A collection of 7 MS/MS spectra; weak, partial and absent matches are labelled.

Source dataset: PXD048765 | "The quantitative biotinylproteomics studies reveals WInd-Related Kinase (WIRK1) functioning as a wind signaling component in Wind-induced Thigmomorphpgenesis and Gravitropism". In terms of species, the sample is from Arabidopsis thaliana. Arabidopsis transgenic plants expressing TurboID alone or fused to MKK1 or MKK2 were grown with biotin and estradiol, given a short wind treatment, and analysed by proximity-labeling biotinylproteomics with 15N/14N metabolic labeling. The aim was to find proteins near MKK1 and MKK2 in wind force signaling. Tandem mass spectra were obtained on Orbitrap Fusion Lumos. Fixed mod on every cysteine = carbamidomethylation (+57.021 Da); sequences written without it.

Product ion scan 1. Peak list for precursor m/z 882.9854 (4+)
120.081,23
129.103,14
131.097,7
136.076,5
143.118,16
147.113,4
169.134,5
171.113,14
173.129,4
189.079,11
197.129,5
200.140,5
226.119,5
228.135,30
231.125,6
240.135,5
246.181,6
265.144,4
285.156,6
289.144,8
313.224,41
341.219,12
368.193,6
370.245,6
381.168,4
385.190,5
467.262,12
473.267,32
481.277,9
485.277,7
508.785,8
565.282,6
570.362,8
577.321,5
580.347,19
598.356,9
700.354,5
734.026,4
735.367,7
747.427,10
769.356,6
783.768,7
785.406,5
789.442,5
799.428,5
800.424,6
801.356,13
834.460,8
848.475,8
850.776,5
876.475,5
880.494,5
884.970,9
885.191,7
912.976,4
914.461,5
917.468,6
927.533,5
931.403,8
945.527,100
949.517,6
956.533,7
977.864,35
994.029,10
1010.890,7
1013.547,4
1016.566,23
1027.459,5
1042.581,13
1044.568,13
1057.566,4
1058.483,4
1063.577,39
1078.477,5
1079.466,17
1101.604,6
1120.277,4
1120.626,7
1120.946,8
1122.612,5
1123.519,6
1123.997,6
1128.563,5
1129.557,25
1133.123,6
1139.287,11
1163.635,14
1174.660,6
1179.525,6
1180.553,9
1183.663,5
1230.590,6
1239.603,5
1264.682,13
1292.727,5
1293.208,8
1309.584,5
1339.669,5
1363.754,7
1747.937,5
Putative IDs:
- IGGIGTVPVGRVETGM(ox)IKPGMVVTFAPTGLTTEVK 0.70
- IGGIGTVPVGRVETGMIKPGM(ox)VVTFAPTGLTTEVK 0.25
Too few site-determining ions to place the modification firmly.
Assignments, taking the likeliest candidate: immonium F 120.081 | y1-H2O 129.103 | a2 143.118 | y1 147.113 | int VP-CO 169.134 | b2 171.113 | int VP 197.129 | a3 200.140 | b3 228.135 | y2 246.181 | int GGIG 285.156 | a4 313.224 | b4 341.219 | int PGMV 385.190 | y9++ 473.267 | b6-H2O 481.277 | y10++ 508.785 | a7 570.362 | y5 577.321 | b7-H2O 580.347 | b7 598.356 | y7 747.427 | b24+++ 789.442 | y8 848.475 | y9 945.527 | y28+++ 977.864 | y29+++ 1010.890 | y10 1016.566 | y30+++ 1044.568 | y31+++ 1063.577 | y33+++ 1120.277 | y33+++ M+1 1120.626 | y33+++ M+2 1120.946 | b23++ 1133.123 | y34+++ 1139.287 | y11 1163.635 | b24++ 1183.663 | y12 1264.682 | y13 1363.754 | y17 1747.937

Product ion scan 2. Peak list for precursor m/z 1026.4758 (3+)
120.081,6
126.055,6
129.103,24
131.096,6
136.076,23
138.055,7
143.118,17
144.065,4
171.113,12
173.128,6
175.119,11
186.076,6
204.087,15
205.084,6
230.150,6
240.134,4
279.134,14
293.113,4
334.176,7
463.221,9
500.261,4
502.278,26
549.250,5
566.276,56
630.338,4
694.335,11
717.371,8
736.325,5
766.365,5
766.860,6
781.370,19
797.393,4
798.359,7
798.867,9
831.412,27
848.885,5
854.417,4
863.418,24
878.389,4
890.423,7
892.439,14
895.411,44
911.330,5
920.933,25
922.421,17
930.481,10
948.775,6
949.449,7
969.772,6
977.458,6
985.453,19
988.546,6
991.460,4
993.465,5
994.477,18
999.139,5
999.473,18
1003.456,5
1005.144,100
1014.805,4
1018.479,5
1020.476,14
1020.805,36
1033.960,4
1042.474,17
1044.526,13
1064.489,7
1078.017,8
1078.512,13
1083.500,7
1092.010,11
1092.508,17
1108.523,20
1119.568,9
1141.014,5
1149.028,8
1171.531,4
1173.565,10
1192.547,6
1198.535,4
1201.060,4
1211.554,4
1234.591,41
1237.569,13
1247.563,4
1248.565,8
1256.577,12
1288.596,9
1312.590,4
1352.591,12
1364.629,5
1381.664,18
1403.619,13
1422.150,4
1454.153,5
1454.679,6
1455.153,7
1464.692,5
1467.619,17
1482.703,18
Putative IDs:
- AVYECLRGGLDFTKDDENVNSQPFM(ox)R 0.99
Assignments: immonium F 120.081 | immonium Y 136.076 | a2 143.118 | b2 171.113 | y1 175.119 | int TK 230.150 | int YE 293.113 | b3 334.176 | b4 463.221 | y4-CH4SO 502.278 | y4-NH3 549.250 | y4 566.276 | y5-CH4SO 630.338 | y5 694.335 | y6-CH4SO 717.371 | y13-CH4SO++ 766.365 | y13-CH4SO++ M+1 766.860 | y6 781.370 | b14-NH3++ 797.393 | y13++ 798.359 | y13++ M+1 798.867 | y7-CH4SO 831.412 | y14++ 848.885 | b15-H2O++ 854.417 | b15++ 863.418 | y7-NH3 878.389 | y15-CH4SO++ 890.423 | b7 892.439 | y7 895.411 | b16++ 920.933 | y15++ 922.421 | y8-CH4SO 930.481 | b8 949.449 | y24+++ 969.772 | y8-NH3 977.458 | b17++ 985.453 | y8 994.477 | p-CH4SO+++ 1005.144 | p-H2O+++ 1020.476 | p-NH3+++ 1020.805 | b18-NH3++ 1033.960 | b18++ 1042.474 | y9-CH4SO 1044.526 | b19-NH3++ 1083.500 | b19++ 1092.010 | b19++ M+1 1092.508 | y9 1108.523 | b10 1119.568 | b20++ 1149.028 | y10-CH4SO 1173.565 | b21++ 1192.547 | b11 1234.591 | y10 1237.569 | b22-H2O++ 1247.563 | b22++ 1256.577 | y11-CH4SO 1288.596 | y11 1352.591 | b12-NH3 1364.629 | b12 1381.664 | y12-CH4SO 1403.619 | y24-CH4SO++ 1422.150 | y24++ 1454.153 | b13-H2O 1464.692 | y12 1467.619 | b13 1482.703

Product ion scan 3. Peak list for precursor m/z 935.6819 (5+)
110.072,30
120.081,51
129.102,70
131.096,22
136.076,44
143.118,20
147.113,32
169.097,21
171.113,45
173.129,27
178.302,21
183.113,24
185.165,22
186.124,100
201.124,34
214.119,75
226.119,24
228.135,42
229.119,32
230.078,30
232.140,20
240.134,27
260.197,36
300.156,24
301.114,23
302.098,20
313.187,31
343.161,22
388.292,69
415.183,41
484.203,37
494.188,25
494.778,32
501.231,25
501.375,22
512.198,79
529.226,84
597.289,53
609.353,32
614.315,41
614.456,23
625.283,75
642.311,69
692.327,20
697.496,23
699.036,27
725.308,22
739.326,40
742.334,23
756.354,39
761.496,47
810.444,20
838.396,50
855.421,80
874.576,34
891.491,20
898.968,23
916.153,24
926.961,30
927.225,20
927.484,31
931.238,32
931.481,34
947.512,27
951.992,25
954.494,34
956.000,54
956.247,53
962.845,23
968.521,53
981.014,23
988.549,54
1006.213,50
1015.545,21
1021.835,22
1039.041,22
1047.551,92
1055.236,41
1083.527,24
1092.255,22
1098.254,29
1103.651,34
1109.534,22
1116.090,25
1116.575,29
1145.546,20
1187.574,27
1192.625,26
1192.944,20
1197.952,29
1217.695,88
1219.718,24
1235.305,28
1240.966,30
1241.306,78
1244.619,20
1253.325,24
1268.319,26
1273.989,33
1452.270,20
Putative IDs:
- LGEDNINVVEGNEQFISASKSIVHPSYNSNTLNNDIM(ox)LIKLK 0.99
Assignments: immonium H 110.072 | immonium F 120.081 | y1-H2O 129.102 | immonium Y 136.076 | a2 143.118 | y1 147.113 | b2 171.113 | int IS-CO 173.129 | int IS-H2O 183.113 | int NV-CO 186.124 | int IS 201.124 | int NV 214.119 | int NI 228.135 | int VE 229.119 | int DN 230.078 | y2 260.197 | b3 300.156 | int EGN 301.114 | int GED 302.098 | int NVV 313.187 | int DNI 343.161 | y3 388.292 | b4 415.183 | a5 501.231 | y4 501.375 | b5-NH3 512.198 | b5 529.226 | y10++ 609.353 | a6 614.315 | y5 614.456 | b6-NH3 625.283 | b6 642.311 | y6-CH4SO 697.496 | b7-NH3 739.326 | b7 756.354 | y6 761.496 | b8-NH3 838.396 | b8 855.421 | y7 874.576 | b9 954.494 | y26+++ 968.521 | y27+++ 1006.213 | y18-CH4SO++ 1015.545 | y18-NH3++ 1039.041 | y18++ 1047.551 | y28+++ 1055.236 | b10 1083.527 | y9 1103.651 | y19++ 1116.090 | y19++ M+1 1116.575 | y32+++ 1197.952 | y10 1217.695 | y33+++ 1240.966 | y33+++ M+1 1241.306 | y34+++ 1273.989 | y26++ 1452.270

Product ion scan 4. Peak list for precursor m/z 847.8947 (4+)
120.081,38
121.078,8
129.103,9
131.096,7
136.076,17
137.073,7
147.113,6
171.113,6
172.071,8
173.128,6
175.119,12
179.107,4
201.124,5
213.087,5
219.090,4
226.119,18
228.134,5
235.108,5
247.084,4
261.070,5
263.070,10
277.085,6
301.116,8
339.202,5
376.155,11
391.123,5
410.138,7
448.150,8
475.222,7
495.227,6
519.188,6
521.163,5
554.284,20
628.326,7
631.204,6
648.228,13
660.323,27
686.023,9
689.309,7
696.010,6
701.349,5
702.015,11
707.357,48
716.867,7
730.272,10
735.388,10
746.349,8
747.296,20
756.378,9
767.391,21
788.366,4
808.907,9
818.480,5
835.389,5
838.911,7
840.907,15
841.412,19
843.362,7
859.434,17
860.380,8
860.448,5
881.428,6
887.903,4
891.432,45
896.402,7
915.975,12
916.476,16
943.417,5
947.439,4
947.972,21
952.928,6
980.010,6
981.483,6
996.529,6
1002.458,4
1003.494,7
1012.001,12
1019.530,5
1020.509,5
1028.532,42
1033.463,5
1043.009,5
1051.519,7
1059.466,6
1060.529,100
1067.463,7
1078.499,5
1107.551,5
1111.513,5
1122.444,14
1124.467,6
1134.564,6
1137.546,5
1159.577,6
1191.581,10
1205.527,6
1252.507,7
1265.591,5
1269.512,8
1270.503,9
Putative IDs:
- GNEM(ox)AEVLM(ox)DFPQLTM(ox)TLPDGREESVM(ox)KR 0.99
Assignments: immonium F 120.081 | b2 172.071 | y1 175.119 | int PD 213.087 | int PQ 226.119 | int M(ox)D 263.070 | int EM(ox) 277.085 | b3 301.116 | int PQL 339.202 | int LM(ox)D 376.155 | int NEM(ox) 391.123 | int M(ox)DF 410.138 | b4 448.150 | int VLM(ox)D 475.222 | b5 519.188 | y9++ 554.284 | y11-CH4SO++ 628.326 | b6-NH3 631.204 | b6 648.228 | y11++ 660.323 | y18+++ 707.357 | y12++ 716.867 | b7-NH3 730.272 | y13-CH4SO++ 735.388 | b7 747.296 | y19+++ 756.378 | y13++ 767.391 | y14-CH4SO++ 808.907 | y14++ 840.907 | y14++ M+1 841.412 | y15-CH4SO++ 859.434 | b8 860.380 | y22+++ 881.428 | y15++ 891.432 | y16-CH4SO++ 915.975 | y16-CH4SO++ M+1 916.476 | b9-CH4SO 943.417 | y16++ 947.972 | y17-CH4SO++ 980.010 | y17-NH3++ 1003.494 | y17++ 1012.001 | y18-CH4SO++ 1028.532 | y18-H2O++ 1051.519 | y18++ 1060.529 | y9 1107.551 | b10 1122.444 | y20-CH4SO++ 1159.577 | y20++ 1191.581 | b11-CH4SO 1205.527 | b11 1269.512 | b11 M+1 1270.503

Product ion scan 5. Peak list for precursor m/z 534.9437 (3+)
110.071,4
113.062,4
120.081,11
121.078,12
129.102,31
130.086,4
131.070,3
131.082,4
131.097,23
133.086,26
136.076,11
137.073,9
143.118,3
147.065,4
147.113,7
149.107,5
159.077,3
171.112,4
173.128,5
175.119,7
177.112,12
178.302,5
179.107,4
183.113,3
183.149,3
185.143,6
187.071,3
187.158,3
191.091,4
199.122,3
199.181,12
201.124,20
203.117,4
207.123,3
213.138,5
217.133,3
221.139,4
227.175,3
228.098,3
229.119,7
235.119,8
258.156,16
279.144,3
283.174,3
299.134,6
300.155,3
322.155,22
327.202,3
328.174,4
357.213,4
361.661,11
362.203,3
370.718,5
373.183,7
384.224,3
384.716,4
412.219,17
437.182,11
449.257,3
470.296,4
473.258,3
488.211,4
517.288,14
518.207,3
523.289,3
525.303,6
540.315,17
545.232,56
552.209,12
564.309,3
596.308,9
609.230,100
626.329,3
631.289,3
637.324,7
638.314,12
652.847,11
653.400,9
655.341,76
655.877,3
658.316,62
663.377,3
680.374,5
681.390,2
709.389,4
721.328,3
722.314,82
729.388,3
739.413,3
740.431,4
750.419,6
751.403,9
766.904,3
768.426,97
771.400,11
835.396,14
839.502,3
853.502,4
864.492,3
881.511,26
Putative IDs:
- DLKPSNILLGDDM(ox)R 0.99
Assignments: int LG-CO 143.118 | int LG 171.112 | y1 175.119 | int IL-CO 199.181 | a2 201.124 | int IL 227.175 | b2 229.119 | y2-CH4SO 258.156 | int PSN 299.134 | y2 322.155 | b6++ 328.174 | b3 357.213 | y6++ 361.661 | y3-CH4SO 373.183 | b7++ 384.716 | int PSNI 412.219 | y3 437.182 | y4-CH4SO 488.211 | b5-H2O 523.289 | int PSNIL 525.303 | y5-CH4SO 545.232 | y4 552.209 | y5 609.230 | b6-H2O 637.324 | b6-NH3 638.314 | b6 655.341 | y6-CH4SO 658.316 | y6 722.314 | a7 740.431 | b7-H2O 750.419 | b7-NH3 751.403 | b7 768.426 | y7-CH4SO 771.400 | y7 835.396 | b8 881.511

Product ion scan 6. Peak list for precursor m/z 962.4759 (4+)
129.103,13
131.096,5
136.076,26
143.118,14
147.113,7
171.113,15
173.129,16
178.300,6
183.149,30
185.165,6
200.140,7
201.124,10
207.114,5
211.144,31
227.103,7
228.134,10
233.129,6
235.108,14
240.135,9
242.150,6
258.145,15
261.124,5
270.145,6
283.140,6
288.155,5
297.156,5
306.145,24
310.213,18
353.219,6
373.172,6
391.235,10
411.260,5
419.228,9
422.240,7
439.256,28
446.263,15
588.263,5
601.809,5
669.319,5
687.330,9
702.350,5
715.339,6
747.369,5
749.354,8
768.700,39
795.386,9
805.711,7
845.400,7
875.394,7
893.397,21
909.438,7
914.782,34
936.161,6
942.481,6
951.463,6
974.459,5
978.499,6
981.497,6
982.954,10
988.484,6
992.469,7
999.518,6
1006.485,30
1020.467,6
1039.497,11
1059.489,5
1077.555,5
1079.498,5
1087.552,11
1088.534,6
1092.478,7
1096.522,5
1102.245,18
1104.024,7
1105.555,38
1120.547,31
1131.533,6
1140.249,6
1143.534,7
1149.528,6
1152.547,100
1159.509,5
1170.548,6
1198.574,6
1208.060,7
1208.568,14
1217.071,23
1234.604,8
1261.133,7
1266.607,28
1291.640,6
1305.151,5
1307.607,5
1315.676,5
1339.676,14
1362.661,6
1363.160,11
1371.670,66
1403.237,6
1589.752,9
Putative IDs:
- YAAISQDSGLVPIVEPEIM(ox)LDGEHGIDRTYDVAEK 0.99
Assignments: y1-H2O 129.103 | immonium Y 136.076 | int GL-CO 143.118 | y1 147.113 | int GL 171.113 | int IS-CO 173.129 | int PI-CO 183.149 | int IS 201.124 | a2 207.114 | int PI 211.144 | int EP 227.103 | int IM(ox)-CO 233.129 | b2 235.108 | y2-H2O 258.145 | int IM(ox) 261.124 | b3 306.145 | int LVP 310.213 | int DSGL 373.172 | a4 391.235 | b4 419.228 | int PIVE 439.256 | y4 446.263 | y12++ 702.350 | int PEIM(ox)LD 715.339 | b7 749.354 | y20+++ 768.700 | y14++ 795.386 | b9-H2O 875.394 | b9 893.397 | y16++ 909.438 | y24+++ 914.782 | a10 978.499 | y8 981.497 | y17++ 982.954 | b10-H2O 988.484 | b10 1006.485 | y18++ 1039.497 | a11 1077.555 | y9-NH3 1079.498 | b11-H2O 1087.552 | b11-NH3 1088.534 | y9 1096.522 | y19++ 1104.024 | b11 1105.555 | y20-CH4SO++ 1120.547 | y20++ 1152.547 | y21-H2O++ 1208.060 | y21-H2O++ M+1 1208.568 | y21++ 1217.071 | b13 1315.676 | y24-CH4SO++ 1339.676 | y24-H2O++ 1362.661 | y24-NH3++ 1363.160 | y24++ 1371.670 | y14 1589.752

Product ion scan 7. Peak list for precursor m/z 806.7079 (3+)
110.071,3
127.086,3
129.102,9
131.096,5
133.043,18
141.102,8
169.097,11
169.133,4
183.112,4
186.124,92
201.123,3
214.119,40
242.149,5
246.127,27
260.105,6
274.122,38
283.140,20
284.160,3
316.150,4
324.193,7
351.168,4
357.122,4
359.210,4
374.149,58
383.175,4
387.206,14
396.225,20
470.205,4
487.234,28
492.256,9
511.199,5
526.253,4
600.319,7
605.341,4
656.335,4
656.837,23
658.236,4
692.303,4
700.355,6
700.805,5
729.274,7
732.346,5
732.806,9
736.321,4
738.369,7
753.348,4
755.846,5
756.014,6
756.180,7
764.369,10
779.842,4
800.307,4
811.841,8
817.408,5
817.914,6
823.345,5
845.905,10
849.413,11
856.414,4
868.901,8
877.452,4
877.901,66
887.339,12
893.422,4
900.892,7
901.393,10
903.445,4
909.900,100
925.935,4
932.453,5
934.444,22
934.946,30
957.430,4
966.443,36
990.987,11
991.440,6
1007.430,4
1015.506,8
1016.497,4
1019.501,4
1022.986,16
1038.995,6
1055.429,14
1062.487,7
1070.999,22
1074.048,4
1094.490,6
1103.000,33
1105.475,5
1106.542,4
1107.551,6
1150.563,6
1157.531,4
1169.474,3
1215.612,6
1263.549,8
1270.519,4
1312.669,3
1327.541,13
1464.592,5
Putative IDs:
- NVCIIPVSAHGTNPASAAM(ox)CGM(ox)K 0.99
Assignments: immonium H 110.071 | y1-H2O 129.102 | immonium C(cam) 133.043 | int PA-CO 141.102 | int PA 169.097 | a2 186.124 | b2 214.119 | int CI-CO 246.127 | int VC 260.105 | int CI 274.122 | int NPA 283.140 | int PVS 284.160 | y3 351.168 | b3-NH3 357.122 | b3 374.149 | int CII 387.206 | b4-NH3 470.205 | b4 487.234 | int PVSAH 492.256 | y4 511.199 | b5 600.319 | y5 658.236 | y14-CH4SO++ 700.805 | y6 729.274 | y14++ 732.806 | y7-CH4SO 736.321 | y16-CH4SO++ 779.842 | y7 800.307 | y16++ 811.841 | y8-CH4SO 823.345 | y18-CH4SO++ 877.901 | y8 887.339 | y18-H2O++ 900.892 | y18-NH3++ 901.393 | y18++ 909.900 | y19-CH4SO++ 934.444 | y19-CH4SO++ M+1 934.946 | y19-H2O++ 957.430 | y19++ 966.443 | y20-CH4SO++ 990.987 | y10-CH4SO 991.440 | y20++ 1022.986 | y10 1055.429 | y21-CH4SO++ 1070.999 | y21-NH3++ 1094.490 | y21++ 1103.000 | y11-CH4SO 1105.475 | y11 1169.474 | y13-CH4SO 1263.549 | y12 1270.519 | y13 1327.541 | y14 1464.592